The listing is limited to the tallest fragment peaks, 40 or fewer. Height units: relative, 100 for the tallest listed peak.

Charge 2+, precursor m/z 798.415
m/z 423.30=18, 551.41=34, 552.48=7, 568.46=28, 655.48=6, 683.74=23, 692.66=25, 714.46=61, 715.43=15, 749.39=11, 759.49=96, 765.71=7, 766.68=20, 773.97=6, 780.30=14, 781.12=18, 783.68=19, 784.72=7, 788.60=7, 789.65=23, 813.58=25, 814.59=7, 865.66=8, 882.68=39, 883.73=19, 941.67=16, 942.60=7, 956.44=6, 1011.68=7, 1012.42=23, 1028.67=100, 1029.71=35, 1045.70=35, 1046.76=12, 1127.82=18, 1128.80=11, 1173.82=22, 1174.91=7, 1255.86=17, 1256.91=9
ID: VLQQVSQVYQTM[+15.9949]R
Estimated confidence: high
Mods: oxidation on M12
Monoisotopic mass: 1594.8137 Da
Share of listed intensity explained: 79%
Backbone bonds with an ion: 9 of 12
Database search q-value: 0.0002
Residues whose order the peaks leave open: V1-L2, T11-R13
Assignments:
m/z 423.30=18 (y3), 551.41=34 (y4), 552.48=7 (y4 M+1), 568.46=28 (b5), 655.48=6 (b6), 683.74=23 (y11-18^2), 692.66=25 (y11^2), 714.46=61 (y5), 715.43=15 (y5 M+1), 749.39=11 (unknown), 759.49=96 (unknown), 765.71=7 (b7-18), 766.68=20 (b7-17), 773.97=6 (unknown), 780.30=14 (unknown), 781.12=18 (unknown), 783.68=19 (b7), 784.72=7 (b7 M+1), 788.60=7 (unknown), 789.65=23 (p-18^2), 813.58=25 (y6), 814.59=7 (y6 M+1), 865.66=8 (b8-17), 882.68=39 (b8), 883.73=19 (b8 M+1), 941.67=16 (y7), 942.60=7 (y7 M+1), 956.44=6 (unknown), 1011.68=7 (y8-17), 1012.42=23 (unknown), 1028.67=100 (y8), 1029.71=35 (y8 M+1), 1045.70=35 (b9), 1046.76=12 (b9 M+1), 1127.82=18 (y9), 1128.80=11 (y9 M+1), 1173.82=22 (b10), 1174.91=7 (b10 M+1), 1255.86=17 (y10), 1256.91=9 (y10 M+1)

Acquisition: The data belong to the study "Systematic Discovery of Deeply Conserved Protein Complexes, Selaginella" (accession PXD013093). This one is from Selaginella moellendorffii. Proteolysis was carried out with trypsin. MS used: Orbitrap Fusion Lumos. Fragment m/z values are accurate only to about 0.5.